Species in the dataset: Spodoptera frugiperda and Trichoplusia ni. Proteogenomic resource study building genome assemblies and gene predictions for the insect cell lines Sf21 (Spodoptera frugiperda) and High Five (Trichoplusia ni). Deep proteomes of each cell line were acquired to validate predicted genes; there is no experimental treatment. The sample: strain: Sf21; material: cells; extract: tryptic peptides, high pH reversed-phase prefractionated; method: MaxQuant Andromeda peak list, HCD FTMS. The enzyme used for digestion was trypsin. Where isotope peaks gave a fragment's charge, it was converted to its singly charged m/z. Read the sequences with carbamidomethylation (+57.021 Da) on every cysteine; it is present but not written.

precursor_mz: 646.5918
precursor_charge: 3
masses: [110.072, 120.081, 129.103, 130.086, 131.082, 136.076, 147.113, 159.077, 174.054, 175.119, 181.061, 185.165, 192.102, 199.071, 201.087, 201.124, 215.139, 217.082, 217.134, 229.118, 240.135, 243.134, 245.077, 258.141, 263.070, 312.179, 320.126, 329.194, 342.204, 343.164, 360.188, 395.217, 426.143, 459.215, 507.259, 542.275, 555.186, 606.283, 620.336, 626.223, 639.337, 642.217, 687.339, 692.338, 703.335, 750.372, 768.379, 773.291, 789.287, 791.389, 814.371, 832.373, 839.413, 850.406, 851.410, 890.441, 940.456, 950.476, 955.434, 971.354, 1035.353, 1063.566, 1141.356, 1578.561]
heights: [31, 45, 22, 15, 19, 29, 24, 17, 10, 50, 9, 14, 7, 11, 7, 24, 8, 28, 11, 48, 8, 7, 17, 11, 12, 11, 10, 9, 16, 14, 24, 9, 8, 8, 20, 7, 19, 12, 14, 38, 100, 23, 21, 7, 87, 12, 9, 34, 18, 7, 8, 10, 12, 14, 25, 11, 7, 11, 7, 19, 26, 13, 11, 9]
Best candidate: [+42.0106]-MDHEAFM[+15.9949]DAEPFM[+15.9949]HR - confident, 99%
Modifications: acetylation on the N-terminus, oxidation on M7 and oxidation on M13
Monoisotopic mass: 1936.7542 Da
Precursor error: -0.3 ppm
Intensity explained: 45%
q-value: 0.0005
Annotation: 175.119 y1 | 312.179 y2 | 459.215 y3 | 606.283 y4 | 703.335 y5 | 832.373 y6 | 426.143 b3 | 555.186 b4 | 626.223 b5 | 773.291 b6 | 1035.353 b8 | 395.217 y3-CH4SO | 639.337 y5-CH4SO | 768.379 y6-CH4SO | 814.371 y6-H2O | 839.413 y7-CH4SO | 971.354 b8-CH4SO | 110.072 imm. H | 120.081 imm. F